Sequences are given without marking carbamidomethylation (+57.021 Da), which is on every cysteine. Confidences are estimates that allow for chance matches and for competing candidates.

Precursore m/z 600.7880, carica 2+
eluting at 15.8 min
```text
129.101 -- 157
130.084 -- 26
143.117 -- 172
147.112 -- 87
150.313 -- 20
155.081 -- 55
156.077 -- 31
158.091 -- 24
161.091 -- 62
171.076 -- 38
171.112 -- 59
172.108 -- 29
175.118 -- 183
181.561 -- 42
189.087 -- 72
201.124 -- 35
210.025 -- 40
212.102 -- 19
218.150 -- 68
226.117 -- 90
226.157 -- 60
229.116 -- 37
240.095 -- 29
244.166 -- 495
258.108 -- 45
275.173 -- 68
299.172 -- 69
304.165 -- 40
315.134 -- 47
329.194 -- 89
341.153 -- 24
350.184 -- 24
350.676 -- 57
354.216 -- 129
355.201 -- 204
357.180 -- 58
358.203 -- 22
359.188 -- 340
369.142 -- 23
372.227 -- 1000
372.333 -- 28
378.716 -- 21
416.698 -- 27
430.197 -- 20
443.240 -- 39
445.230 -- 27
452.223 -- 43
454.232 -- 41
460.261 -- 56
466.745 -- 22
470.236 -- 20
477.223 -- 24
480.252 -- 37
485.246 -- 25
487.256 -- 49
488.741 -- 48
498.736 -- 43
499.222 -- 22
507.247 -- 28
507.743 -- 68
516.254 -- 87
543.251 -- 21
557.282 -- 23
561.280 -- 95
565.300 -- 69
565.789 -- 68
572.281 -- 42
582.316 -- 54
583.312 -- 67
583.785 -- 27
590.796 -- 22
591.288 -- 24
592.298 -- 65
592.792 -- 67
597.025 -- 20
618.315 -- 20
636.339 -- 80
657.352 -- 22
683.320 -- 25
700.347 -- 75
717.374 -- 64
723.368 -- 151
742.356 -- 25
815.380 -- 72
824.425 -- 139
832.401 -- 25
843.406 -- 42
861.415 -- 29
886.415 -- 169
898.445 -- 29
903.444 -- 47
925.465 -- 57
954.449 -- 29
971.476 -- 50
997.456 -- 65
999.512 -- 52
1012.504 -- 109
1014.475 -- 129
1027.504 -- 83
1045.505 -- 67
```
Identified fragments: 175.118 [y1 +R]; 565.300 [y5]; 636.339 [y6 +A]; 723.368 [y7 +S]; 824.425 [y8 +T]; 925.465 [y9 +T]; 1012.504 [y10 +S]; 189.087 [b2 +TS]; 158.091 [y1-NH3]; 618.315 [y6-H2O]; 454.232 [y9-H2O++]; 171.076 [b2-H2O]; 258.108 [b3-H2O]; 161.091 [a2]
Ranking:
  TSSTTSATTTSR, 0.99
Calculated mass: 1199.5630 Da
Precursor mass error: -1.3 ppm
Explained intensity: 15%
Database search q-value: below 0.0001
Precursor neutral mass: 1199.561 Da
Stretches of unproven order: T1-S2, T8-S11
Further peaks fit a co-eluting peptide: AVQADQERER (2+), giving 299.172 [b3]; 304.165 [y2]; 717.374 [y5]; 832.401 [y6]; 898.445 [b8]

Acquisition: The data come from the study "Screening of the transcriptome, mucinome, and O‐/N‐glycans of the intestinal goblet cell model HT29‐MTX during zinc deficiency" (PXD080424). The biological material was derived from Homo sapiens. Proteolysis: trypsin. Instrument used: Orbitrap Eclipse. Fragmentation used: HCD.